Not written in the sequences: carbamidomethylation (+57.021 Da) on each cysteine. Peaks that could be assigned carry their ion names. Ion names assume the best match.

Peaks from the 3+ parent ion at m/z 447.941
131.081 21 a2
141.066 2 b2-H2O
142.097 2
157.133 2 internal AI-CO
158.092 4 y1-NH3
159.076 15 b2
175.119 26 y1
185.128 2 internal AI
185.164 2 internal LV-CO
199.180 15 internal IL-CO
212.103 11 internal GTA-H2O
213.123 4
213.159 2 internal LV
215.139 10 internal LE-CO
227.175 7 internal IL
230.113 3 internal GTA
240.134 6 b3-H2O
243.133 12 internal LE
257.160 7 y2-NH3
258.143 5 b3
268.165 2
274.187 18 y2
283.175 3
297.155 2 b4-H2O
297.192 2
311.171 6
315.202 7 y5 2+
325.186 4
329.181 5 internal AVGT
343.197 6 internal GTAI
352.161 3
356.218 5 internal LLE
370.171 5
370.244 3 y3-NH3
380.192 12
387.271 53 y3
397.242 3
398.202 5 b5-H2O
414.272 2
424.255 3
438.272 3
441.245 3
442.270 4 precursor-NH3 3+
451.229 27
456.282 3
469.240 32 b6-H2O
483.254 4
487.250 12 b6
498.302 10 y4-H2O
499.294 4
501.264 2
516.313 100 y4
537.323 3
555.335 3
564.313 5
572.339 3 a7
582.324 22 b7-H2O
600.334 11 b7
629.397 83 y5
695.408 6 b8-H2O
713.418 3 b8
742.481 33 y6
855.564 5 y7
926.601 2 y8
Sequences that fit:
1. SAVGTAILLELVR: 0.99
Modified residues: none
Formula: C60H108N16O18
Theoretical neutral mass: 1340.8028 Da
Share of listed intensity explained: 84%
Protein: Transferrin receptor protein 2 (TFR2, Q9UP52)
Precursor neutral mass: 1340.801 Da
Residues the ladder does not order: S1-A2, G4-T5

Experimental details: Origin (species): Homo sapiens. Protease used: trypsin. Ions fragmented via HCD.